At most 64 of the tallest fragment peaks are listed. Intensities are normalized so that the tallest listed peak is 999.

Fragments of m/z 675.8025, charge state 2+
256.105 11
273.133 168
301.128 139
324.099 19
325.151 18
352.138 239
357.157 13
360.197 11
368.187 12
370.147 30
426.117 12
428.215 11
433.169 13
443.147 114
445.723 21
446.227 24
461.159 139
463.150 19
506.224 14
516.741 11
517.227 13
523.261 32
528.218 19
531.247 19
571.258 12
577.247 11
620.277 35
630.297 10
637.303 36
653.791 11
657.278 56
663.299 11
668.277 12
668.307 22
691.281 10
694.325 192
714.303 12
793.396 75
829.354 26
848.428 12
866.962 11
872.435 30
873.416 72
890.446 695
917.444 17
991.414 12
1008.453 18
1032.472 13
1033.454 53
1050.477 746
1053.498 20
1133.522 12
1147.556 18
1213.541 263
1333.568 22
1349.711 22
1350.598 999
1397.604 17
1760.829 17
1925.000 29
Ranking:
* HYC[Carbamidomethyl]PVGNYQGR (prob. 0.99)
Formula: C58H83N19O17S; Backbone bonds with an ion: 8 of 10; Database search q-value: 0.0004; Protein match: Cysteine-rich secretory protein 1 (Crisp1, Q03401); Species: Mus musculus; Residues whose order the peaks leave open: Q9-R11
Ion assignments:
273.133 → a2
301.128 → b2
324.099 → YC[Carbamidomethyl] internal
357.157 → C[Carbamidomethyl]PV internal
360.197 → y3
433.169 → a3
443.147 → b3-H2O
445.723 → y8²⁺
461.159 → b3
517.227 → y9-NH3²⁺
523.261 → y4
620.277 → y5-NH3
637.303 → y5
657.278 → b5
694.325 → y6
714.303 → b6
793.396 → y7
873.416 → y8-NH3
890.446 → y8
991.414 → b8
1033.454 → y9-NH3
1050.477 → y9
1213.541 → y10
1350.598 → parent

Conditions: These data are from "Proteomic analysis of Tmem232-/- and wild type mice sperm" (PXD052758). organism=Mus musculus. The study asks how loss of the transmembrane protein TMEM232 causes immotile, malformed sperm and male infertility in mice. Sperm from caudal epididymides of three Tmem232 knockout and three wild-type adult mice were compared by TMT-labelled quantitative proteomics. The sample: material: sperm from caudal epididymis; time: 8 weeks old; multiplexed genotypes: Tmem232 knockout and wild type. The proteins were cleaved with trypsin. Analysis was carried out on timsTOF Pro. Peaks come from MaxQuant's processed lists, in which most multiply charged fragments are given as 1+.